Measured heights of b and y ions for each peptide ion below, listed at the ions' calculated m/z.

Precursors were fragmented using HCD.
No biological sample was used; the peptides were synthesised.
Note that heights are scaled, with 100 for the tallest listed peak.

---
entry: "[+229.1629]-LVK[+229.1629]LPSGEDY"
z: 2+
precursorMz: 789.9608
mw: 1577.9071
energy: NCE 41
peakList:
- [182.081, 8, "y1"]
- [297.108, 10, "y2"]
- [343.254, 100, "b1"]
- [442.323, 74, "b2"]
- [505.362, 2, "b5++"]
- [548.878, 20, "b6++"]
- [570.204, 2, "y5"]
- [577.389, 11, "b7++"]
- [641.910, 19, "b8++"]
- [667.257, 31, "y6"]
- [699.424, 43, "b9++"]
- [780.341, 9, "y7"]
- [799.581, 37, "b3"]
- [912.665, 13, "b4"]
- [1096.749, 3, "b6"]
- [1137.599, 13, "y8"]
- [1236.667, 11, "y9"]

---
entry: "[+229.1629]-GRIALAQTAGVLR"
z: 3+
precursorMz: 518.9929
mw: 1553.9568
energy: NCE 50
peakList:
- [175.119, 100, "y1"]
- [222.150, 42, "b2++"]
- [222.650, 8, "y4++"]
- [258.169, 1, "y5++"]
- [278.692, 5, "b3++"]
- [287.192, 10, "b1"]
- [288.203, 11, "y2"]
- [314.211, 13, "b4++"]
- [370.753, 12, "b5++"]
- [387.271, 4, "y3"]
- [406.271, 20, "b6++"]
- [443.293, 10, "b2"]
- [444.293, 22, "y4"]
- [470.301, 40, "b7++"]
- [515.330, 23, "y5"]
- [520.824, 21, "b8++"]
- [556.843, 4, "y11++"]
- [584.854, 9, "b10++"]
- [616.378, 18, "y6"]
- [627.414, 9, "b4"]
- [740.498, 8, "b5"]
- [744.436, 8, "y7"]
- [811.535, 11, "b6"]
- [815.473, 13, "y8"]
- [928.557, 6, "y9"]
- [939.594, 6, "b7"]
- [999.595, 8, "y10"]
- [1040.641, 2, "b8"]
- [1111.678, 2, "b9"]
- [1112.679, 4, "y11"]
- [1168.700, 3, "b10"]

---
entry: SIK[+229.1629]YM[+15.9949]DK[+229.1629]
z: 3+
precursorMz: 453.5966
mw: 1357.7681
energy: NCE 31
peakList:
- [201.123, 18, "b2"]
- [279.694, 13, "b3++"]
- [319.673, 10, "y3++"]
- [361.226, 1, "b4++"]
- [376.276, 55, "y1"]
- [401.204, 11, "y4++"]
- [491.303, 100, "y2"]
- [558.381, 78, "b3"]
- [579.833, 63, "y5++"]
- [638.338, 26, "y3"]
- [721.445, 10, "b4"]
- [801.401, 8, "y4"]

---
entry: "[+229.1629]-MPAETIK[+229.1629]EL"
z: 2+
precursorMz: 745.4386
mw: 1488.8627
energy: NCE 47
peakList:
- [132.102, 2, "y1"]
- [361.211, 100, "b1"]
- [366.247, 2, "y4++"]
- [458.263, 11, "b2"]
- [529.301, 15, "b3"]
- [618.402, 36, "y3"]
- [658.343, 27, "b4"]
- [731.486, 7, "y4"]
- [759.391, 15, "b5"]
- [832.534, 8, "y5"]
- [872.475, 3, "b6"]
- [961.577, 3, "y6"]
- [1032.614, 3, "y7"]
- [1129.667, 7, "y8"]

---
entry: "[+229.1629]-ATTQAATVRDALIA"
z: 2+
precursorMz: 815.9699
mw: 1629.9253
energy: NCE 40
peakList:
- [203.139, 6, "y2"]
- [301.207, 100, "b1"]
- [402.255, 14, "b2"]
- [503.303, 10, "b3"]
- [565.330, 8, "b9++"]
- [622.843, 29, "b10++"]
- [631.361, 20, "b4"]
- [658.362, 22, "b11++"]
- [702.398, 25, "b5"]
- [714.904, 20, "b12++"]
- [757.457, 18, "y7"]
- [771.446, 8, "b13++"]
- [773.435, 24, "b6"]
- [874.483, 16, "b7"]
- [929.541, 8, "y9"]
- [973.552, 6, "b8"]
- [1000.579, 8, "y10"]
- [1229.685, 6, "y12"]
- [1330.733, 12, "y13"]

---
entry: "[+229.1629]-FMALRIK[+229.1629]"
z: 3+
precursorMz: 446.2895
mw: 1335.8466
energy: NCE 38
peakList:
- [245.184, 2, "y2++"]
- [323.234, 4, "y3++"]
- [376.276, 100, "y1"]
- [377.239, 33, "b1"]
- [379.776, 3, "y4++"]
- [415.295, 8, "y5++"]
- [424.754, 39, "b5++"]
- [480.815, 20, "y6++"]
- [489.360, 75, "y2"]
- [508.279, 48, "b2"]
- [579.316, 87, "b3"]
- [692.400, 19, "b4"]
- [758.545, 1, "y4"]
- [829.582, 2, "y5"]
- [848.501, 1, "b5"]
- [960.623, 2, "y6"]

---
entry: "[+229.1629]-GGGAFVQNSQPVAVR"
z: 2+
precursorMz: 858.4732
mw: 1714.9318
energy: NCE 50
peakList:
- [175.119, 49, "y1"]
- [274.187, 5, "y2"]
- [287.192, 15, "b1"]
- [344.213, 14, "b2"]
- [345.224, 6, "y3"]
- [401.235, 42, "b3"]
- [472.272, 98, "b4"]
- [541.346, 10, "y5"]
- [619.340, 100, "b5"]
- [669.404, 1, "y6"]
- [718.409, 25, "b6"]
- [756.436, 2, "y7"]
- [846.467, 10, "b7"]
- [960.510, 4, "b8"]

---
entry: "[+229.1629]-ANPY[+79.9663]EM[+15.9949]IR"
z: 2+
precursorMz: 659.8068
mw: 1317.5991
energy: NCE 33
peakList:
- [175.119, 42, "y1"]
- [288.203, 12, "y2"]
- [301.207, 39, "b1"]
- [415.250, 100, "b2"]
- [435.238, 7, "y3"]
- [452.685, 3, "y6++"]
- [512.303, 2, "b3"]
- [564.281, 2, "y4"]
- [755.333, 7, "b4"]
- [884.375, 19, "b5"]
- [904.363, 31, "y6"]
- [1018.406, 11, "y7"]
- [1031.411, 9, "b6"]
- [1144.495, 7, "b7"]